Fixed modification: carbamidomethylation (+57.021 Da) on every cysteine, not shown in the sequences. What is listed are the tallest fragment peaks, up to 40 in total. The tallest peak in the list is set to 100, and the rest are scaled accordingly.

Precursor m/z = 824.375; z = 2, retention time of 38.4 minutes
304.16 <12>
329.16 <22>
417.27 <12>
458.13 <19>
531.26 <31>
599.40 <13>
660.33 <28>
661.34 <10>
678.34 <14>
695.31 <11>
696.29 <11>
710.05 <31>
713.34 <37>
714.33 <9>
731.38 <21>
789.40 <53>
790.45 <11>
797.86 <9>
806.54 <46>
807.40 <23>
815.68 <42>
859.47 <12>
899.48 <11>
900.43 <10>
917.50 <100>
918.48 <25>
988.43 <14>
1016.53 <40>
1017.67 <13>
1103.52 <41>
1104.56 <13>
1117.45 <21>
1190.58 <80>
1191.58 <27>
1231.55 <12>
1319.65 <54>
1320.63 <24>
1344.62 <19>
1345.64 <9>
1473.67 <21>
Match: NDVESSVQEENLER (high, 99%)
Modified residues: none; Theoretical neutral mass: 1646.7384 Da; Explained intensity: 86%; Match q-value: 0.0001; Residues whose order the peaks leave open: N1-D2
Peak assignments: 304.16 is y2 | 329.16 is b3 | 417.27 is y3 | 458.13 is b4 | 531.26 is y4 | 660.33 is y5 | 661.34 is y5 13C | 710.05 is y12^2+ | 713.34 is b7-H2O | 731.38 is b7 | 789.40 is y6 | 790.45 is y6 13C | 815.68 is precursor-H2O^2+ | 859.47 is b8 | 899.48 is y7-H2O | 917.50 is y7 | 918.48 is y7 13C | 988.43 is b9 | 1016.53 is y8 | 1017.67 is y8 13C | 1103.52 is y9 | 1104.56 is y9 13C | 1117.45 is b10 | 1190.58 is y10 | 1191.58 is y10 13C | 1231.55 is b11 | 1319.65 is y11 | 1320.63 is y11 13C | 1344.62 is b12 | 1345.64 is b12 13C | 1473.67 is b13

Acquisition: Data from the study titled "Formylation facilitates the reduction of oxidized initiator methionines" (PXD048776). The sample was prepared from Escherichia coli. Recorded for this sample: method: C18 nanoLC, Orbitrap Fusion Lumos, positive mode, DDA CID. Cleaved with trypsin. MS/MS fragmentation: CID. Fragment tolerance: 0.5 m/z.